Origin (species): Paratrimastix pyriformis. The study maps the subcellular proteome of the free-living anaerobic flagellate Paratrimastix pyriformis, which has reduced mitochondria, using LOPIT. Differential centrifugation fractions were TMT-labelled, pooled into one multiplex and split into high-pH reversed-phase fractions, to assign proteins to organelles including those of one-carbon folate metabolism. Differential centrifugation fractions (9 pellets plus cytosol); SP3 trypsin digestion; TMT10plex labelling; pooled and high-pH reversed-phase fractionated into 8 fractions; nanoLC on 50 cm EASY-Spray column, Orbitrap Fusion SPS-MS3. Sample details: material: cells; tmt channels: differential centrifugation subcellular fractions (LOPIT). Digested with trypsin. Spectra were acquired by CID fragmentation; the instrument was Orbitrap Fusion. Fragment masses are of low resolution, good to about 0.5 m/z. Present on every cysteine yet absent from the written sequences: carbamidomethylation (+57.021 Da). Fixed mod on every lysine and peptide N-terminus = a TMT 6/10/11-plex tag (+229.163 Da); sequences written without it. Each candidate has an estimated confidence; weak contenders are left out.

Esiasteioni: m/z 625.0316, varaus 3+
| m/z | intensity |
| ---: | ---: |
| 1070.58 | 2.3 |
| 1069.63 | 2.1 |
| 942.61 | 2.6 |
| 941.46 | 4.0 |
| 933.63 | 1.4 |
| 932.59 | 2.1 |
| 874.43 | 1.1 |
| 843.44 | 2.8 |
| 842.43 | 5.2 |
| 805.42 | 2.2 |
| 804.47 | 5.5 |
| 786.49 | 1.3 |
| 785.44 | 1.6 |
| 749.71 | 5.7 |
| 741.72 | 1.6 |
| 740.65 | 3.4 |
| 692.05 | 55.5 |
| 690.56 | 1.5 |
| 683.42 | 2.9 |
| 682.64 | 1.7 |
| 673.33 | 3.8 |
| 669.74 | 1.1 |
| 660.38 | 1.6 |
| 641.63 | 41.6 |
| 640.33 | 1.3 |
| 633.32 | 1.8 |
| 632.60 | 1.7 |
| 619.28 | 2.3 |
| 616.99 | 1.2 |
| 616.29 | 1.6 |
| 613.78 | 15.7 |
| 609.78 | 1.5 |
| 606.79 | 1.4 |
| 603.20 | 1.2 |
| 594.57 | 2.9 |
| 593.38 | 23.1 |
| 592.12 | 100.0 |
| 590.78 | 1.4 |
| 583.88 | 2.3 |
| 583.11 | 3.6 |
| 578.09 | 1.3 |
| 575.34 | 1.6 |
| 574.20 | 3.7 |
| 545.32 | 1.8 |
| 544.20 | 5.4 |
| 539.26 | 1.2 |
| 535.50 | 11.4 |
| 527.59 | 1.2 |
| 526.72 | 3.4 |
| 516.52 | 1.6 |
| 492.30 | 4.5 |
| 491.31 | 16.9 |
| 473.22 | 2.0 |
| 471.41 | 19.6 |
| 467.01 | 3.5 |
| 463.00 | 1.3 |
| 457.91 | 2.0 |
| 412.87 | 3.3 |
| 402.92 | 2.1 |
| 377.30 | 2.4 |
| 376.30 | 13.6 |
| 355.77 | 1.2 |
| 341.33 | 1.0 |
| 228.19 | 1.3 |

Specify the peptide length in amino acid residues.
13 residues.

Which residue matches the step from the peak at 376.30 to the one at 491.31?
The observed gap, 115.01, agrees with the residue mass of aspartate (D), 115.03.

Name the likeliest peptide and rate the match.
ISNPSNVQLVTDK - 0.99

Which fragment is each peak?
376.30,y1
377.30,y1 M+1
402.92,y5++
412.87,b6-H2O++
457.91,y6-H2O++
467.01,y6++
471.41,b7++
491.31,y2
492.30,y2 M+1
535.50,b8++
544.20,b3
545.32,b3 M+1
592.12,b9++ or y3
641.63,b10++
673.33,y4-H2O
692.05,b11++
804.47,y5
805.42,y5 M+1
842.43,b6
843.44,b6 M+1
932.59,y6
933.63,y6 M+1
941.46,b7
942.61,b7 M+1
1069.63,b8

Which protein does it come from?
AP-4 complex subunit epsilon (PAPYR_6593, A0ABQ8ULY5), residues 491 to 503.